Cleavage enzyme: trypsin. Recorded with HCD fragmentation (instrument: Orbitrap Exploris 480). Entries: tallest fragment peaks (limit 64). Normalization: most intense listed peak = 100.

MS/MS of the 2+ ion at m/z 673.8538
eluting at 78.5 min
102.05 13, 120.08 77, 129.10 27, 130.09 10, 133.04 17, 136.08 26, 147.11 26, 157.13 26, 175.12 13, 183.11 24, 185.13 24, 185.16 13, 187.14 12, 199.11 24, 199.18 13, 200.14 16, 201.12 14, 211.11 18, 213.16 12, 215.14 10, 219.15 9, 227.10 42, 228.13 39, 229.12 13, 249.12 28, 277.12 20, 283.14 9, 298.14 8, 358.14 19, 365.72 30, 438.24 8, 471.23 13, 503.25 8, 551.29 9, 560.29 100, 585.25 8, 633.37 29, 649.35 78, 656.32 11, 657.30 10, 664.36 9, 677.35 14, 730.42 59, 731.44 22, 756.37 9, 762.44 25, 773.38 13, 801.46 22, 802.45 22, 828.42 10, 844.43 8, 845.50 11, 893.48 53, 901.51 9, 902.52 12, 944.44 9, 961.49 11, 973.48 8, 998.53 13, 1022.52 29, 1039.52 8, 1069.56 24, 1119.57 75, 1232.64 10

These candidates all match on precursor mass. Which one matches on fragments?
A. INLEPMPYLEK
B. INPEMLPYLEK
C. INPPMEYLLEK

B. Matched b and y ions by option: 5 for A, 8 for B and 5 for C.

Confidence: 0.99
Peak labels:
y1: 147.11
y5: 649.35
y6: 762.44
y7: 893.48
y8: 1022.52
y9: 1119.57
y9²⁺: 560.29
b2: 228.13
y1-H2O: 129.10
y1-NH3: 130.09
y7-H2O²⁺: 438.24
y8-NH3²⁺: 503.25
b2-NH3: 211.11
a2: 200.14
int(PEM): 358.14
int(PEML): 471.23
imm E: 102.05
imm Y: 136.08
Probably mixed in: IQDYHVTSLC[+57.0215]APPTIFR, 3+, precursor 673.34. Ions: y1 175.12, y5 633.37, y6 730.42, b6 756.37, y7 801.46, b8 944.44, y8 961.49